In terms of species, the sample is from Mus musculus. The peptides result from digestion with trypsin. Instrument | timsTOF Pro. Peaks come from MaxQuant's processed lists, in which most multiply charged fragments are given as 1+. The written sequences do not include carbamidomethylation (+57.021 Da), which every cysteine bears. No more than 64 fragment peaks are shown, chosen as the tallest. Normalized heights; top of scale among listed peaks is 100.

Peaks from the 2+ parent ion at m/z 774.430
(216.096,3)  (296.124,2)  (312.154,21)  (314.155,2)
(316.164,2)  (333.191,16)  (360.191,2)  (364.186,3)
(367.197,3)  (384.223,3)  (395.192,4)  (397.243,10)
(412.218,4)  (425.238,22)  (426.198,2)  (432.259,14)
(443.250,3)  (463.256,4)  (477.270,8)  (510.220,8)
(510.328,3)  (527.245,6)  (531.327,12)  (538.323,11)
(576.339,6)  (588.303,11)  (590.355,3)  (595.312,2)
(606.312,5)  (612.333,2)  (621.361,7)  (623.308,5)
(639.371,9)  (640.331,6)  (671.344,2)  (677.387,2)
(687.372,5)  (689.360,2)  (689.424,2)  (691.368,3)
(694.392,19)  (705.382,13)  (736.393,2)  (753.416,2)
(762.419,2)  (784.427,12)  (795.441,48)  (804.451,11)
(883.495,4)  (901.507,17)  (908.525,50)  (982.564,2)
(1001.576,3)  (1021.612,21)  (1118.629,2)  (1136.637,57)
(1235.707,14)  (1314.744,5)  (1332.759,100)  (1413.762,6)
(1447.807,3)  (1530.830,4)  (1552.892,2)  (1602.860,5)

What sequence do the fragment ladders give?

The precursor appears at m/z 774.430 with charge 2+; its neutral mass is 1546.845 Da.

y series | from C-terminus | start H2O + H+ (19.018):
y2 333.191: +314.173 = a gap that fits K + W (order open)
y3 432.259: +99.068 = V
y4 531.327: +99.068 = V
y5 694.392: +163.065 = Y
y6 795.441: +101.049 = T
y7 908.525: +113.084 = L/I
y8 1021.612: +113.087 = L/I
y9 1136.637: +115.025 = D
y10 1235.707: +99.070 = V
y11 1332.759: +97.052 = P
MH+ - last y ion: 215.09 = a gap that fits N + T, or Q + S (order open)

Reading from the N-terminal end, the b series starts at a proton (1.007):
b2 216.096: +215.089 = a gap that fits N + T, or Q + S (order open)
b4 412.218: +196.122 = a gap that fits P + V (order open)
b5 527.245: +115.027 = D
b6 640.331: +113.086 = L/I
b7 753.416: +113.085 = L/I

Combined: <gap 215.089>PVDLLTYVV<gap 314.173>. These steps give only the mass of each gap. Each L may be isoleucine.

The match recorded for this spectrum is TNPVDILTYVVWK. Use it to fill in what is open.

215.089 Da is TN, whose residues add up to 215.091.
314.173 Da is WK, whose residues add up to 314.174.
Its calculated mass is 1546.840 Da, and the precursor gives 1546.845.

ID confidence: 0.99
What each peak is:
- y11, 1332.759
- y9, 1136.637
- y7, 908.525
- y6, 795.441
- int. PVDI, 425.238
- y8, 1021.612
- int. PVD, 312.154
- y5, 694.392
- y2, 333.191
- y3, 432.259
- y10, 1235.707
- y4, 531.327
- int. PVDIL, 538.323
- int. PVDILT, 639.371
- b5-NH3, 510.220
- int. LTYV, 477.270
- b6, 640.331
- b5, 527.245
- y11-H2O, 1314.744
- b6-NH3, 623.308
- b4, 412.218
- int. TYVV, 463.256
- b4-NH3, 395.192
- int. TYV, 364.186
- a4, 384.223
- int. DILT, 443.250
- b2, 216.096
- int. NPVD, 426.198
- y2-NH3, 316.164
- a6, 612.333
- b7, 753.416
- b3-NH3, 296.124
- b7-NH3, 736.393
- y9-H2O, 1118.629